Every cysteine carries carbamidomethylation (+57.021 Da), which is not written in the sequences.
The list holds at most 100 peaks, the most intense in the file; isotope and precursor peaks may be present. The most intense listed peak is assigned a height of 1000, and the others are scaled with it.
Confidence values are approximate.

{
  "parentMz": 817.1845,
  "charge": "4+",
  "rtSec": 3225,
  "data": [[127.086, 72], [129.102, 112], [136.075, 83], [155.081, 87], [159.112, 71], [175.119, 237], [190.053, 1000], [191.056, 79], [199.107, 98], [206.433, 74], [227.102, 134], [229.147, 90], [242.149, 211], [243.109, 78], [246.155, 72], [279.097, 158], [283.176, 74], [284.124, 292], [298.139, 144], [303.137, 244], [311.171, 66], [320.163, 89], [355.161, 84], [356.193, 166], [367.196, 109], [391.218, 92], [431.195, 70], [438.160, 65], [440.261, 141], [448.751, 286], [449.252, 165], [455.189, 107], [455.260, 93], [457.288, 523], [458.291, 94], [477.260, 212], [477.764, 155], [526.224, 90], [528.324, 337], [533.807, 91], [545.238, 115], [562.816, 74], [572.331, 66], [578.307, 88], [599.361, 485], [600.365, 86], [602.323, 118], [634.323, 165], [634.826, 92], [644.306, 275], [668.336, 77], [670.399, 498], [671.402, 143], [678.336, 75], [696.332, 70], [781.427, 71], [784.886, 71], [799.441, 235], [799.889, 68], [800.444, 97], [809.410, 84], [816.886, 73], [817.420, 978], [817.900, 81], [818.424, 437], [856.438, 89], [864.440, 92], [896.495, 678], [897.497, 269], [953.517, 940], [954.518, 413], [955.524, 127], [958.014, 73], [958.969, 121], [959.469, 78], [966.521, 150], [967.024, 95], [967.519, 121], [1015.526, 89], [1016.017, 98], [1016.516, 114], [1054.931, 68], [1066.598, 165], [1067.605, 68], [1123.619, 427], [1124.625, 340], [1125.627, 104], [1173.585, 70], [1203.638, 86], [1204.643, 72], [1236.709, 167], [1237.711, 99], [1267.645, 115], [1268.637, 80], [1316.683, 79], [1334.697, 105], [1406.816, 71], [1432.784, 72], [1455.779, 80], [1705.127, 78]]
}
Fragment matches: 175.119 = y1 | 457.288 = y4 | 229.147 = y4 2+ | 528.324 = y5 | 599.361 = y6 | 670.399 = y7 | 799.441 = y8 | 896.495 = y9 | 448.751 = y9 2+ | 953.517 = y10 | 477.260 = y10 2+ | 1066.598 = y11 | 533.807 = y11 2+ | 1123.619 = y12 | 1236.709 = y13 | 1406.816 = y15 | 966.521 = y21 2+ | 190.053 = b1 | 303.137 = b2 | 431.195 = b3 | 545.238 = b4 | 644.306 = b5 | 1334.697 = b11 | 809.410 = b14 2+ | 958.969 = b18 2+ | 440.261 = y4-NH3 | 781.427 = y8-H2O | 391.218 = y8-H2O 2+ | 958.014 = y21-NH3 2+ | 1203.638 = y25-H2O 2+ | 367.196 = b3-CH4SO | 1316.683 = b11-H2O | 127.086 = internal PG-CO | 155.081 = internal PG | 199.107 = internal TP | 227.102 = internal PE | 242.149 = internal LQ | 243.109 = internal QN | 283.176 = internal PGK | 284.124 = internal PGE | 298.139 = internal PEA | 311.171 = internal AAAP | 355.161 = internal GPEA | 356.193 = internal LQN | 455.189 = internal PGEGN | 455.260 = internal LQNV | 526.224 = internal PGEGNA | 191.056 = b1 isotope | 449.252 = y9 2+ isotope | 458.291 = y4 isotope | 477.764 = y10 2+ isotope | 600.365 = y6 isotope | 671.402 = y7 isotope | 800.444 = y8 isotope | 897.497 = y9 isotope | 954.518 = y10 isotope | 955.524 = y10 2nd isotope | 959.469 = b18 2+ isotope | 967.024 = y21 2+ isotope | 967.519 = y21 2+ 2nd isotope | 1067.605 = y11 isotope | 1124.625 = y12 isotope | 1125.627 = y12 2nd isotope | 1237.711 = y13 isotope
Proposed peptide: (+42.01)-M(+15.99)LQNVTPHNKLPGEGNAGLLGLGPEAAAPGKR - near certain
Modified residues: acetylation on the N-terminus and oxidation on M1 | Formula: C141H233N43O44S | Monoisotopic mass: 3264.7037 Da | Error: +1.6 ppm | Bonds covered: 20 of 31 | Protein: Bromodomain-containing protein 2 (BRD2, P25440)

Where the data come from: The analysed material came from Homo sapiens. Experimental condition: clinical group: histologically normal; time: fetal; material: ovary; extract: basic reversed-phase peptide fractionation; method: basic reversed-phase fractionation, LTQ Orbitrap Elite; fraction: 13. Protease used: trypsin. Frag. method: HCD.